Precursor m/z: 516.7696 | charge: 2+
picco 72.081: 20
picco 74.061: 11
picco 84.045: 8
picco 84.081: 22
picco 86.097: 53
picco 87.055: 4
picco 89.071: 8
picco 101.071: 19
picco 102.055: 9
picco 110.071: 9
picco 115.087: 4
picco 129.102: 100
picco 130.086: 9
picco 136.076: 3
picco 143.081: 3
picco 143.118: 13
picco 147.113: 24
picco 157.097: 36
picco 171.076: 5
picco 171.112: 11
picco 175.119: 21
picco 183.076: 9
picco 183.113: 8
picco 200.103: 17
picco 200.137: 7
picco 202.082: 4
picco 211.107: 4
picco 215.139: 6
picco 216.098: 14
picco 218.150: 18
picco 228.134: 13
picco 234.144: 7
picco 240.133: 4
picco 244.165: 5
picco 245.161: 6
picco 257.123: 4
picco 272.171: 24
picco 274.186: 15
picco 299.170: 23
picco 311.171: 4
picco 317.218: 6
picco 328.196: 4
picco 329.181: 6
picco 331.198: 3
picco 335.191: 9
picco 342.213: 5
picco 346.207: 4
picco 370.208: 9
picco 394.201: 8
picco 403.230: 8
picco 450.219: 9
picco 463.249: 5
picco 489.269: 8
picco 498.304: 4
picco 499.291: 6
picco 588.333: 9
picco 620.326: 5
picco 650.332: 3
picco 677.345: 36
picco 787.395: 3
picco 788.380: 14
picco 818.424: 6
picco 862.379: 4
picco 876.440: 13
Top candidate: GVAQGGLDTSK [confident]
Monoisotopic mass: 1031.5247 Da
Matched intensity: 64%
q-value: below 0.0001
Source protein: Perilipin 4 (Plin4, M0R7S5)
Protein positions: 1103-1113
Protein's organism: Rattus norvegicus
Residues the ladder does not order: G1-V2, G6-L7
Peaks accounted for: immonium V 72.081 | immonium T 74.061 | immonium Q-NH3 84.045 | immonium K-NH3 84.081 | immonium L/I 86.097 | immonium Q 101.071 | a2 129.102 | y1-NH3 130.086 | internal VA-CO 143.118 | y1 147.113 | b2 157.097 | internal VA 171.112 | internal AQ 200.103 | a3 200.137 | b3 228.134 | y2 234.144 | internal AQG 257.123 | internal VAQ 299.170 | y3 335.191 | y8-H2O++ 394.201 | y4 450.219 | y6 620.326 | y7 677.345 | y8-H2O 787.395 | y8-NH3 788.380 | y9 876.440

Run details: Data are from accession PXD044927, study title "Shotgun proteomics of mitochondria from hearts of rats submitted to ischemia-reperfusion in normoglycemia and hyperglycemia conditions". Material from Rattus norvegicus was analysed. Study of how hyperglycemia affects heart sensitivity to ischemia-reperfusion. Isolated rat hearts were perfused ex vivo with normoglycemic or hyperglycemic Krebs-Henseleit buffer and submitted to ischemia-reperfusion, and cardiac mitochondria were analysed by label-free shotgun proteomics. Sample details: material: cardiac mitochondria; treatment: ex vivo ischemia-reperfusion; medium: hyperglycemic Krebs-Henseleit buffer. Digest: trypsin. Acquisition was done on Q Exactive HF.